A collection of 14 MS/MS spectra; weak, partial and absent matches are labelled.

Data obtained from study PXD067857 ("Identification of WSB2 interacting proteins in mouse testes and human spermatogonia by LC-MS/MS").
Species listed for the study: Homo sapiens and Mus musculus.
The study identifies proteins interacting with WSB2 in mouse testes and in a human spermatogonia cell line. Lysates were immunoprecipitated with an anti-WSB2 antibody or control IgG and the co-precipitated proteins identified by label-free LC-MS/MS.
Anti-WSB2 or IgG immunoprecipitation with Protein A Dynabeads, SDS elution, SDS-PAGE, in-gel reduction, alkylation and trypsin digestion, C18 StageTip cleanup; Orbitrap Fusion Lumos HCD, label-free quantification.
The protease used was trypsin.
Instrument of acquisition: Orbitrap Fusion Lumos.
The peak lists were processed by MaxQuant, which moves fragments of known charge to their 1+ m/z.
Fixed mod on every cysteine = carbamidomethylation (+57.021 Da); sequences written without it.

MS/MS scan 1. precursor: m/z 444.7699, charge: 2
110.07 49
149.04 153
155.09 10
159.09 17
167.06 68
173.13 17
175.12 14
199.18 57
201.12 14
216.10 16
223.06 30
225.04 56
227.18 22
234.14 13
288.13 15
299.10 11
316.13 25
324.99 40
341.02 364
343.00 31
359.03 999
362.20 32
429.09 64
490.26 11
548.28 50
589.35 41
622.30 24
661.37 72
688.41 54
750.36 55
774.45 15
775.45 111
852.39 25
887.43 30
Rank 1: ISVFRPGL, medium, 65%
Precursor neutral mass: 887.525 Da
Identified fragments: 589.35 is y5, 688.41 is y6, 775.45 is y7, 201.12 is b2, 173.13 is a2

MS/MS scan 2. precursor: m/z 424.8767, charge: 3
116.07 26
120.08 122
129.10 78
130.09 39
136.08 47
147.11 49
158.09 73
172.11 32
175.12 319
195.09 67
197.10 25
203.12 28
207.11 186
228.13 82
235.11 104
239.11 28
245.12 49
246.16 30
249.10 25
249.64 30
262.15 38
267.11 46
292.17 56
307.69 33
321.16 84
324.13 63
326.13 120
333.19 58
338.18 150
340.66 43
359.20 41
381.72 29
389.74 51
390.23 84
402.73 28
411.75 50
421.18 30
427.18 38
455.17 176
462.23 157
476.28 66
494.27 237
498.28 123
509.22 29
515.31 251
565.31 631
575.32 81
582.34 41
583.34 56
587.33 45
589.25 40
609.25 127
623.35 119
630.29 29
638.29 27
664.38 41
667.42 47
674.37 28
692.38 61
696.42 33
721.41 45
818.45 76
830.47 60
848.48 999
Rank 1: MGHEPGVAK(+27.99)YR, fairly high, 90%
Theoretical neutral mass: 1271.6081 Da
Explained intensity: 38%
Precursor neutral mass: 1271.608 Da
Identified fragments: 175.12 is y1, 338.18 is y2, 494.27 is y3, 565.31 is y4, 664.38 is y5, 721.41 is y6, 818.45 is y7, 326.13 is b3, 455.17 is b4, 609.25 is b6, 158.09 is y1-NH3, 321.16 is y2-NH3, 427.18 is a4, 228.13 is internal GVA, 324.13 is internal GHE, 421.18 is internal GHEP, 136.08 is immonium Y

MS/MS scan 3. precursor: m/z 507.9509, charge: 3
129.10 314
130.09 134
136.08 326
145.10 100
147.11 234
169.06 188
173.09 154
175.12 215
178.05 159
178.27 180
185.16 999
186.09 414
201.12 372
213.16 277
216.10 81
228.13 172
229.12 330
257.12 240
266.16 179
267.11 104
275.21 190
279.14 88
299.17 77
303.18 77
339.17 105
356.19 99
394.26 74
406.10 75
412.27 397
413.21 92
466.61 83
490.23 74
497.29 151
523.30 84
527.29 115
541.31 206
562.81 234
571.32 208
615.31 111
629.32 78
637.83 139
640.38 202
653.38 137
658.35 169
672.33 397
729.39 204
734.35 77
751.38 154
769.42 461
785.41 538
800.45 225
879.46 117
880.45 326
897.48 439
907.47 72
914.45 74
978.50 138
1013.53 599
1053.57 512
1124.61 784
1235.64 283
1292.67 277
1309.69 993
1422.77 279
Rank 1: VLGQAK(+27.99)QEVEHKK, fairly high, 90%
Theoretical neutral mass: 1520.8311 Da
Explained intensity: 65%
Precursor neutral mass: 1520.831 Da
Identified fragments: 147.11 is y1, 275.21 is y2, 412.27 is y3, 541.31 is y4, 640.38 is y5, 769.42 is y6, 897.48 is y7, 1053.57 is y8, 527.29 is y8++, 1124.61 is y9, 562.81 is y9++, 1309.69 is y11, 1422.77 is y12, 213.16 is b2, 129.10 is y1-H2O, 130.09 is y1-NH3, 523.30 is y4-H2O, 879.46 is y7-H2O, 880.45 is y7-NH3, 1235.64 is y10-NH3, 1292.67 is y11-NH3, 615.31 is b11-H2O++, 185.16 is a2, 186.09 is internal GQ, 201.12 is internal EV-CO, 228.13 is internal AK(+27.99), 229.12 is internal EV, 257.12 is internal GQA, 266.16 is internal HK, 267.11 is internal EH, 299.17 is internal LGQ, 356.19 is internal QAK(+27.99), 413.21 is internal GQAK(+27.99)

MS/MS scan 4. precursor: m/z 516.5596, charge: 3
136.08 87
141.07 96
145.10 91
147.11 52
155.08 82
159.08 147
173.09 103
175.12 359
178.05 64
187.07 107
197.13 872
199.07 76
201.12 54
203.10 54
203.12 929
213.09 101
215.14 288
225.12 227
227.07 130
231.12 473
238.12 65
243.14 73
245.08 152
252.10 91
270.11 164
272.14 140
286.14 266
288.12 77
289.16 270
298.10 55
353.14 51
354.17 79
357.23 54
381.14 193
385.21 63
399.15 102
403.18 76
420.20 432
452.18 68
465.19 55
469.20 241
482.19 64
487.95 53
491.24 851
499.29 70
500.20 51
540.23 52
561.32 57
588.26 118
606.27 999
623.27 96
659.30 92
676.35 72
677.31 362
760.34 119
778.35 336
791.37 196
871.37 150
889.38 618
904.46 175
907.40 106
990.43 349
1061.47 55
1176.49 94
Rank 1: no confident match
Precursor neutral mass: 1546.657 Da

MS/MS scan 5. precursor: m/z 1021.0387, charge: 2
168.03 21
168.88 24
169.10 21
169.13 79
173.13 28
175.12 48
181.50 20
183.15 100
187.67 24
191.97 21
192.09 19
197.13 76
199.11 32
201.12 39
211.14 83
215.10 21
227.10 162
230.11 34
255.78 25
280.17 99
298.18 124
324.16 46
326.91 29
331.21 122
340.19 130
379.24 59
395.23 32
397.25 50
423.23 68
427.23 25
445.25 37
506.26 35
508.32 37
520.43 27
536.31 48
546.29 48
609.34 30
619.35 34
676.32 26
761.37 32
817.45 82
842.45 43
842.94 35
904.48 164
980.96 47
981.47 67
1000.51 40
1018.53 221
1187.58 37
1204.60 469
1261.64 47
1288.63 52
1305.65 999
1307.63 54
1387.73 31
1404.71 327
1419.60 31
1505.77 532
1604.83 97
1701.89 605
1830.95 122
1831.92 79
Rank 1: LPEPVTVTWNSGTLTNGVR, high, 99%
Theoretical neutral mass: 2040.0640 Da
Explained intensity: 85%
Precursor neutral mass: 2040.063 Da
Identified fragments: 175.12 is y1, 331.21 is y3, 445.25 is y4, 546.29 is y5, 817.45 is y8, 904.48 is y9, 1018.53 is y10, 1204.60 is y11, 1305.65 is y12, 1404.71 is y13, 1505.77 is y14, 1604.83 is y15, 1701.89 is y16, 1830.95 is y17, 211.14 is b2, 340.19 is b3, 536.31 is b5, 1000.51 is y10-H2O, 1187.58 is y11-NH3, 1288.63 is y12-NH3, 842.45 is y16-H2O++, 842.94 is y16-NH3++, 619.35 is b6-H2O, 183.15 is a2, 169.13 is internal PV-CO, 173.13 is internal VT-CO, 197.13 is internal PV, 199.11 is internal PE-CO, 201.12 is internal VT, 227.10 is internal PE, 280.17 is internal PVT-H2O, 298.18 is internal PVT, 324.16 is internal PEP, 397.25 is internal PVTV, 423.23 is internal PEPV

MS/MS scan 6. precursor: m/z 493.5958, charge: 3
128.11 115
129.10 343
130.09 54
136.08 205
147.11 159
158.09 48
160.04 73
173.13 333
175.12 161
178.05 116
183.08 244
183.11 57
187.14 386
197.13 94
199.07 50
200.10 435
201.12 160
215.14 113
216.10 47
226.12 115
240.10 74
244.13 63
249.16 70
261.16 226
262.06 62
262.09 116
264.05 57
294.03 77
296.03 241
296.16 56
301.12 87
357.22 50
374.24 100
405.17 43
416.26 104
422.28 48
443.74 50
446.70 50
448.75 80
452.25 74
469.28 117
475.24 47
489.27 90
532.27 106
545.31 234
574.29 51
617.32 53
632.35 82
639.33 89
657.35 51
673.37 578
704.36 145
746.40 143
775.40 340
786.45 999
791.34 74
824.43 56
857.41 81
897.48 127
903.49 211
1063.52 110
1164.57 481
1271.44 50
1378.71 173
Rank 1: VTITCKASQDINK as its M+1 isotope, high, 99%
Theoretical neutral mass: 1476.7606 Da
Explained intensity: 36%
Precursor neutral mass: 1477.766 Da (M+1 peak)
Identified fragments: 147.11 is y1, 261.16 is y2, 374.24 is y3, 489.27 is y4, 617.32 is y5, 704.36 is y6, 775.40 is y7, 903.49 is y8, 452.25 is y8++, 1063.52 is y9, 532.27 is y9++, 1164.57 is y10, 639.33 is y11++, 1378.71 is y12, 201.12 is b2, 129.10 is y1-H2O, 130.09 is y1-NH3, 244.13 is y2-NH3, 357.22 is y3-NH3, 443.74 is y8-NH3++, 183.11 is b2-H2O, 173.13 is a2

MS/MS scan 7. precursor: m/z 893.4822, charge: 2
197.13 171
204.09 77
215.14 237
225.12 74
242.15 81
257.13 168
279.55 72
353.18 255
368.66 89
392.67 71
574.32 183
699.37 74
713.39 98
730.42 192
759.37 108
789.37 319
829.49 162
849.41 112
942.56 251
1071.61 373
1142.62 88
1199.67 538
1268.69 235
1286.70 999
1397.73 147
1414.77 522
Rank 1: ELQQSGAELVRPGSSVK as its M+1 isotope, high, 99%
Theoretical neutral mass: 1783.9428 Da
Explained intensity: 81%
Precursor neutral mass: 1784.950 Da (M+1 peak)
Identified fragments: 574.32 is y6, 730.42 is y7, 829.49 is y8, 942.56 is y9, 1071.61 is y10, 1199.67 is y12, 1286.70 is y13, 1414.77 is y14, 713.39 is y7-NH3, 1268.69 is y13-H2O, 1397.73 is y14-NH3, 699.37 is y14-NH3++, 225.12 is b2-H2O, 353.18 is b3-H2O, 215.14 is a2, 242.15 is internal LQ, 257.13 is internal QQ

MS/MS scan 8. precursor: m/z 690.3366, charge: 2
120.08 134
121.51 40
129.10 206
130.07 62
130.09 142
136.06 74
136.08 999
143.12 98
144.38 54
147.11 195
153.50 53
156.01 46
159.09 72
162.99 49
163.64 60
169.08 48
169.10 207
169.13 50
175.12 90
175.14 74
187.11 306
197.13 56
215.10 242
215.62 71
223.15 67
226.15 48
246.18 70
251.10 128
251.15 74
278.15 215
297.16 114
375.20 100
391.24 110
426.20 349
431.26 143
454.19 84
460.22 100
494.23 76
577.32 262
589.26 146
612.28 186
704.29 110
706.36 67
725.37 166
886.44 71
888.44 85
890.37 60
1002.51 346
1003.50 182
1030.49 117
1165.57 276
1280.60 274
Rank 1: VDYKAD(-18.01)EWLMK, medium, 80%
Precursor neutral mass: 1378.659 Da
Identified fragments: 147.11 is y1, 278.15 is y2, 391.24 is y3, 577.32 is y4, 706.36 is y5, 1002.51 is y8, 1165.57 is y9, 1280.60 is y10, 215.10 is b2, 129.10 is y1-H2O, 130.09 is y1-NH3, 187.11 is a2, 297.16 is internal KAD(-18.01), 426.20 is internal KAD(-18.01)E, 136.08 is immonium Y, 159.09 is immonium W

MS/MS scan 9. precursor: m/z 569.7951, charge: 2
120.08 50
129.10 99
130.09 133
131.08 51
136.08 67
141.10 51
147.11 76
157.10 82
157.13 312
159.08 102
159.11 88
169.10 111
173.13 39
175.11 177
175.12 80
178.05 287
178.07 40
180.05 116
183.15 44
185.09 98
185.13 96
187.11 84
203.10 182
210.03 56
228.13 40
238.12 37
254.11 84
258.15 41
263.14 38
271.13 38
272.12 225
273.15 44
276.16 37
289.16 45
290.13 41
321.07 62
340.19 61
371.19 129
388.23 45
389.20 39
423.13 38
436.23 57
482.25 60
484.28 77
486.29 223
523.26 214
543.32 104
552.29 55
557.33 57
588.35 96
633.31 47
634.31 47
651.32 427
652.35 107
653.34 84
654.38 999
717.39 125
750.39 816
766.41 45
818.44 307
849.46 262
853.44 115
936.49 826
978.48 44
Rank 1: TTSVVQSFNR, high, 99%
Theoretical neutral mass: 1137.5778 Da
Explained intensity: 46%
Precursor neutral mass: 1137.576 Da
Identified fragments: 175.12 is y1, 289.16 is y2, 436.23 is y3, 523.26 is y4, 651.32 is y5, 750.39 is y6, 849.46 is y7, 936.49 is y8, 203.10 is b2, 290.13 is b3, 389.20 is b4, 633.31 is y5-H2O, 185.09 is b2-H2O, 272.12 is b3-H2O, 371.19 is b4-H2O, 175.11 is a2, 159.11 is internal SV-CO, 169.10 is internal SV-H2O, 187.11 is internal SV, 228.13 is internal VQ, 120.08 is immonium F

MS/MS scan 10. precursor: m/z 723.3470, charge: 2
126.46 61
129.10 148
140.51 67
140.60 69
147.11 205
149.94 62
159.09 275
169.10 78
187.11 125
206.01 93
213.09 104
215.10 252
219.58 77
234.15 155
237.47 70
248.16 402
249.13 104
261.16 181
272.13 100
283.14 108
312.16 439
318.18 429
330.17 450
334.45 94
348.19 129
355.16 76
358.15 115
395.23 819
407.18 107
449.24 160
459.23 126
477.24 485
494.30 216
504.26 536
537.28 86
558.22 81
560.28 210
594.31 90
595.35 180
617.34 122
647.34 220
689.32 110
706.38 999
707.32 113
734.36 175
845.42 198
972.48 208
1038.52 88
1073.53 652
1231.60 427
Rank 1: no reliable match
Precursor neutral mass: 1444.679 Da

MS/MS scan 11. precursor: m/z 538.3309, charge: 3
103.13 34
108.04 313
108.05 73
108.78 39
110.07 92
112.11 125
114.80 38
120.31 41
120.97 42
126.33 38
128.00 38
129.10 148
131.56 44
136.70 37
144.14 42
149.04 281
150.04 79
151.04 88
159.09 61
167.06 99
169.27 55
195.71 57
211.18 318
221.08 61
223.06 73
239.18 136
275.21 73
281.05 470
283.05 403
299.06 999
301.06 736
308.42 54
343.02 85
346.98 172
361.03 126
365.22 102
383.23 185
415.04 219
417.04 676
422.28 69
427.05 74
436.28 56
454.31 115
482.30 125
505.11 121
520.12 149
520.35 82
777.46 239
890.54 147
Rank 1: (+26.02)-VISGVLQLGNIAFKK, fairly high, 90%
Theoretical neutral mass: 1611.9712 Da
Explained intensity: 21%
Precursor neutral mass: 1611.971 Da
Identified fragments: 275.21 is y2, 422.28 is y3, 777.46 is y7, 890.54 is y8, 239.18 is b2, 383.23 is b4, 482.30 is b5, 129.10 is y1-H2O, 365.22 is b4-H2O, 211.18 is a2, 454.31 is a5

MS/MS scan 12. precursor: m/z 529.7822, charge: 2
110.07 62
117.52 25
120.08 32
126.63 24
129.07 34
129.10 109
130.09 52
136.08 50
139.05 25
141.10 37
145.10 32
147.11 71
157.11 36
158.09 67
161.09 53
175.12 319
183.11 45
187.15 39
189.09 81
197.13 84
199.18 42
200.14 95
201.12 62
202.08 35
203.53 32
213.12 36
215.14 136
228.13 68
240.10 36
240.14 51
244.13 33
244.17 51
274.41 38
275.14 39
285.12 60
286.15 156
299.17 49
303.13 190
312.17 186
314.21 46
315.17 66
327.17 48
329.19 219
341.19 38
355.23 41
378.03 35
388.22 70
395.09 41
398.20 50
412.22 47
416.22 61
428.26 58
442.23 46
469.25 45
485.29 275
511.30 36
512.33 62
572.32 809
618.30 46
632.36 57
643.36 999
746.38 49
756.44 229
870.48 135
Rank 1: STNLKRDD(-18.01)K, low, 55% or STNLKRD(-18.01)DK, very low, 35%
Precursor neutral mass: 1057.550 Da
Identified fragments (top candidate): 147.11 is y1, 244.13 is y2, 643.36 is y5, 756.44 is y6, 870.48 is y7, 189.09 is b2, 303.13 is b3, 416.22 is b4, 129.10 is y1-H2O, 130.09 is y1-NH3, 285.12 is b3-H2O, 398.20 is b4-H2O, 161.09 is a2, 275.14 is a3, 388.22 is a4

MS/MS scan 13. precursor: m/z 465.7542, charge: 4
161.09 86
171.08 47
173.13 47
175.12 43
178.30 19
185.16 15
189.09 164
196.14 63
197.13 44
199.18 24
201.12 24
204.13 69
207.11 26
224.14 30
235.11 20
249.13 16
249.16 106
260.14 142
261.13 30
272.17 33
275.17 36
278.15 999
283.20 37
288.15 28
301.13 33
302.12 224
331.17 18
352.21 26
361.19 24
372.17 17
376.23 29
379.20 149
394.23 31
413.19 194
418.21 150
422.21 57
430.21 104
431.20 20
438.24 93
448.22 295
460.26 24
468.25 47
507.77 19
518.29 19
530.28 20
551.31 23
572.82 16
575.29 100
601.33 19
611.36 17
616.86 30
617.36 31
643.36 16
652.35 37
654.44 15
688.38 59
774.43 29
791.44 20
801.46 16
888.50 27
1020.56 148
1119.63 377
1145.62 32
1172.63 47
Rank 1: QLKDKT(-18.01)EFSIIHYAGK, very low, 20% or QLKDKTE(-18.01)FSIIHYAGK, very low, 15%
Precursor neutral mass: 1858.988 Da
Identified fragments (top candidate): 204.13 is y2, 275.17 is y3, 438.24 is y4, 575.29 is y5, 288.15 is y5++, 688.38 is y6, 801.46 is y7, 888.50 is y8, 518.29 is y9++, 530.28 is b9++, 1172.63 is b10, 643.36 is b11++, 224.14 is b2-H2O, 468.25 is b4-NH3

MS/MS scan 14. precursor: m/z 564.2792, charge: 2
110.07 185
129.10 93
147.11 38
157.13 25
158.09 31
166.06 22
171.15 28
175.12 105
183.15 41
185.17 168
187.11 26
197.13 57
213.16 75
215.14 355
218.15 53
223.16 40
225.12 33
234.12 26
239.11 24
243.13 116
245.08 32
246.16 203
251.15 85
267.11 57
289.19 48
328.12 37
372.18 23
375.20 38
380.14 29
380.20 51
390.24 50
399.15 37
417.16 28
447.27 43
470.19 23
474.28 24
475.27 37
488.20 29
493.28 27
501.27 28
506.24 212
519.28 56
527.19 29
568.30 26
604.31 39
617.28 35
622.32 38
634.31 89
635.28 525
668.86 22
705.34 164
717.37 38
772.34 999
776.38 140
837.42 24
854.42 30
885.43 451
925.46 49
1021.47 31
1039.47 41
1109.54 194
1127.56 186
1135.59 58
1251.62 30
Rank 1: EILHEMEAR, high, 99%
Theoretical neutral mass: 1126.5441 Da
Explained intensity: 62%
Precursor neutral mass: 1126.544 Da
Identified fragments: 175.12 is y1, 246.16 is y2, 375.20 is y3, 506.24 is y4, 635.28 is y5, 772.34 is y6, 885.43 is y7, 243.13 is b2, 493.28 is b4, 622.32 is b5, 158.09 is y1-NH3, 225.12 is b2-H2O, 475.27 is b4-H2O, 604.31 is b5-H2O, 215.14 is a2, 223.16 is internal LH-CO, 239.11 is internal HE-CO, 251.15 is internal LH, 267.11 is internal HE, 380.20 is internal LHE, 527.19 is internal HEME, 110.07 is immonium H